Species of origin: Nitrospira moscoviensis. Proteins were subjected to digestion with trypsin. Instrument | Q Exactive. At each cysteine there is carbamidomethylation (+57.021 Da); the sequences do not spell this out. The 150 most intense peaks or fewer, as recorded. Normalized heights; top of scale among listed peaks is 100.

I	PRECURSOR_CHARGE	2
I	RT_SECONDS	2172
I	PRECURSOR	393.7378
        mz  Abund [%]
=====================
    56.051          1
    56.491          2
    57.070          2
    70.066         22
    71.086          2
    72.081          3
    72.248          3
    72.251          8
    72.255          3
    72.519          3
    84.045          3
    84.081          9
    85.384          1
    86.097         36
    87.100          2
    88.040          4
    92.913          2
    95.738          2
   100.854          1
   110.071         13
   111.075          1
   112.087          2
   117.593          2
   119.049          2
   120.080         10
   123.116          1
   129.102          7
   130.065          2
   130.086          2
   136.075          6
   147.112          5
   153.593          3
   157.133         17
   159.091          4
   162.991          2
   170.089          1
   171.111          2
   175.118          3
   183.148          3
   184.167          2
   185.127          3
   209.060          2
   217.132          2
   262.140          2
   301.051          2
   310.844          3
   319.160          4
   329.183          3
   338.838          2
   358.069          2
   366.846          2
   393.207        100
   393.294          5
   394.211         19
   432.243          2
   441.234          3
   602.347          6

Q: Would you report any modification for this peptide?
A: Nope.

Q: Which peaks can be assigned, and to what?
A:
m/z 147.112: y1
m/z 262.140: y2
m/z 319.160: y3
m/z 432.243: y4
m/z 602.347: y6
m/z 185.127: b2
m/z 129.102: y1-H2O
m/z 130.086: y1-NH3
m/z 157.133: a2
m/z 84.081: imm(K-NH3)
m/z 86.097: imm(L/I)
m/z 88.040: imm(D)
m/z 87.100: imm(L/I) 13C

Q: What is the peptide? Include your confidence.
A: ALGLLGDK
Estimated probability: 99%
Alternatives: none close

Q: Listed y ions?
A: y1, y2, y3, y4 and y6.

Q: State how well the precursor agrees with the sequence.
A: By calculation the m/z is 393.7396, which means an error of -4.6 ppm.